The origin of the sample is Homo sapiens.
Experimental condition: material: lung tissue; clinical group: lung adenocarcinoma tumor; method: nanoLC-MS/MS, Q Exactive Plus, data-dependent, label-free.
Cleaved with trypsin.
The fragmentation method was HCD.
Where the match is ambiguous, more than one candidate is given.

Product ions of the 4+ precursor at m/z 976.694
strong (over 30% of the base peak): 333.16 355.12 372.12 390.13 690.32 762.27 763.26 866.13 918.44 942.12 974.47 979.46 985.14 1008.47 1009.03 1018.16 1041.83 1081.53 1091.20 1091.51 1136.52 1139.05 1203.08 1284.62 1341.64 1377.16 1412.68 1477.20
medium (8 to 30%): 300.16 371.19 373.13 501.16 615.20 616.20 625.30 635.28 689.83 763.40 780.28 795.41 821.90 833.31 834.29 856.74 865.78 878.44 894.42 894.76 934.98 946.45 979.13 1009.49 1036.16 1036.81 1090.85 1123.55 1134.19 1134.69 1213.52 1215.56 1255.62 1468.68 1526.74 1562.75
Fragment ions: y5 635.28, y7 894.42, y8 1008.47, y9 1136.52, y10²⁺ 625.30, y11²⁺ 689.83, y16²⁺ 974.47, y18²⁺ 1081.53, y19²⁺ 1139.05, y20²⁺ 1203.08, y21²⁺ 1284.62, y21³⁺ 856.74, y22²⁺ 1341.64, y22³⁺ 894.76, y23²⁺ 1377.16, y23³⁺ 918.44, y24²⁺ 1412.68, y24³⁺ 942.12, y25²⁺ 1477.20, y25³⁺ 985.14, y26²⁺ 1526.74, y26³⁺ 1018.16, y27³⁺ 1041.83, y28³⁺ 1090.85, b3 390.13, b6 780.28, y25-NH3²⁺ 1468.68, b3-H2O 372.12, b4-H2O 501.16, b5-H2O 615.20, b5-NH3 616.20, b6-H2O 762.27, b6-NH3 763.26, b7-H2O 833.31, b7-NH3 834.29, int(AVE) 300.16, int(NFA) 333.16, int(EEN-H2O) 355.12, int(EIQ) 371.19, int(EEN) 373.13, y11²⁺ iso1 690.32
Putative peptide: EMEENFAVEAANYQDTIGRLQDEIQNMKEEMAR as its M+1 isotope - 0.90
Formula: C162H256N46O60S3 | Bond coverage: 19 of 32 | Protein's organism: Homo sapiens | Neutral mass: 3902.747 Da (M+1 peak)